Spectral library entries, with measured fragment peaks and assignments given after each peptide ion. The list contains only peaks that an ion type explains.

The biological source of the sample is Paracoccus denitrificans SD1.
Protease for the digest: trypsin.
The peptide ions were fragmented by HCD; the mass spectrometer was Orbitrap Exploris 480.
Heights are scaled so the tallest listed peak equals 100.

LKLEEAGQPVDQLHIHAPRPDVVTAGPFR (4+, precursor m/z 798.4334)
242.186;32.6 "b2"
243.135;9.9 "int. LE"
257.125;8.3 "int. AGQ"
355.269;17.4 "b3"
372.178;6.3 "int. LEE"
590.665;6.9 "y16³⁺"
613.357;6.0 "b5"
656.361;13.8 "y12²⁺"
656.862;15.9 "y12²⁺+i"
684.383;9.1 "b6"
691.881;18.2 "y13²⁺"
760.408;56.0 "y14²⁺"
774.753;59.9 "y21³⁺"
775.087;100.0 "y21³⁺+i"
779.920;9.8 "b14²⁺"
794.186;10.1 "prec-NH3⁴⁺"
816.950;25.4 "y15²⁺"
836.447;24.7 "b15²⁺"
846.486;13.7 "y8"
860.127;29.1 "y24³⁺"
869.472;12.3 "b8"
885.478;28.7 "y16²⁺"
885.982;34.1 "y16²⁺+i"
903.140;24.2 "y25³⁺"
942.032;9.5 "y17²⁺"
946.162;23.3 "y26³⁺"
946.490;45.0 "y26³⁺+i"
983.856;44.0 "y27³⁺"
1006.051;12.4 "y18²⁺"
1006.552;20.5 "y18²⁺+i"
1063.563;22.5 "y19²⁺"
1161.627;75.3 "y21²⁺"
1254.178;6.7 "y23²⁺"
Certainty: almost certain

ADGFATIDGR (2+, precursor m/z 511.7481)
86.097;47.3 "imm(L/I)"
120.081;50.8 "imm(F)"
158.093;4.6 "y1-NH3"
159.076;17.4 "a2"
173.093;3.8 "int. AT"
175.119;12.1 "y1"
177.102;25.4 "int. GF-CO"
187.071;34.5 "b2"
205.097;11.5 "int. GF"
232.140;54.3 "y2"
244.093;33.4 "b3"
276.133;5.2 "int. GFA"
307.666;3.8 "y6-H2O²⁺"
320.123;9.8 "int. DGF"
330.141;3.7 "y3-NH3"
347.167;14.4 "y3"
363.166;23.3 "a4"
373.150;3.9 "b4-H2O"
381.201;4.9 "y7-H2O²⁺"
391.160;7.8 "b4"
409.712;3.1 "y8-H2O²⁺"
460.251;20.2 "y4"
561.299;64.7 "y5"
614.324;12.4 "y6-H2O"
632.336;100.0 "y6"
779.405;12.5 "y7"
836.425;31.5 "y8"
951.446;5.2 "y9"
Certainty: almost certain

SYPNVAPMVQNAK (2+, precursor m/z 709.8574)
129.103;2.2 "y1-H2O"
136.076;3.4 "imm(Y)"
147.113;2.0 "y1"
184.108;6.3 "int. PN-CO"
186.124;1.8 "int. NV-CO"
201.123;2.4 "y2-NH3"
212.103;60.2 "int. PN"
214.119;2.7 "int. NV"
218.150;1.7 "y2"
223.108;27.4 "a2"
251.103;4.2 "b2"
285.155;1.7 "int. NVA"
311.171;45.9 "int. PNV"
332.193;4.2 "y3"
382.208;24.3 "int. PNVA"
394.210;4.4 "y7²⁺"
442.241;1.7 "y4-H2O"
443.223;2.6 "y4-NH3"
444.188;1.6 "b4-H2O"
456.226;2.4 "int. PMVQ"
460.252;6.9 "y4"
543.257;1.7 "b5-H2O"
559.318;5.5 "y5"
561.268;2.9 "b5"
576.296;2.7 "y11-NH3²⁺"
584.810;25.7 "y11²⁺"
610.300;1.5 "int. PNVAPM"
614.296;1.9 "b6-H2O"
641.308;4.3 "int. PMVQNA"
690.361;3.3 "y6"
770.384;3.7 "y7-NH3"
787.412;100.0 "y7"
841.424;2.5 "y8-NH3"
858.450;50.7 "y8"
957.518;17.9 "y9"
1071.561;12.2 "y10"
1168.614;11.2 "y11"
Certainty: almost certain

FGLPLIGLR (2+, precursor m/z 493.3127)
70.066;22.4 "imm(P)"
86.097;100.0 "imm(L/I)"
120.081;23.3 "imm(F)"
143.118;1.4 "int. GL-CO"
171.112;1.2 "int. GL"
175.119;7.3 "y1"
177.102;4.6 "a2"
183.149;16.4 "int. LP-CO"
205.097;28.7 "b2"
211.144;11.4 "int. LP"
318.182;2.7 "b3"
324.228;1.6 "int. LPL"
334.726;44.6 "y6²⁺"
345.224;9.8 "y3"
391.269;1.1 "y7²⁺"
458.308;20.4 "y4"
571.392;13.4 "y5"
651.418;3.7 "y6-NH3"
668.444;86.0 "y6"
838.547;8.6 "y8"
Certainty: almost certain

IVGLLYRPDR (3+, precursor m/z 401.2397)
86.097;85.7 "imm(L/I)"
112.087;3.2 "imm(R-NH3)"
136.076;2.3 "imm(Y)"
143.118;7.9 "int. GL-CO"
171.112;4.0 "int. GL"
175.119;23.6 "y1"
185.165;31.7 "a2"
213.159;5.8 "b2"
270.181;3.4 "b3"
284.197;2.4 "int. GLL"
387.199;3.3 "y3"
410.228;1.9 "y6²⁺"
466.768;2.3 "y7²⁺"
486.770;1.6 "y8-NH3²⁺"
495.280;100.0 "y8²⁺"
544.814;49.0 "y9²⁺"
689.336;6.4 "y5-NH3"
802.417;5.7 "y6-NH3"
Certainty: almost certain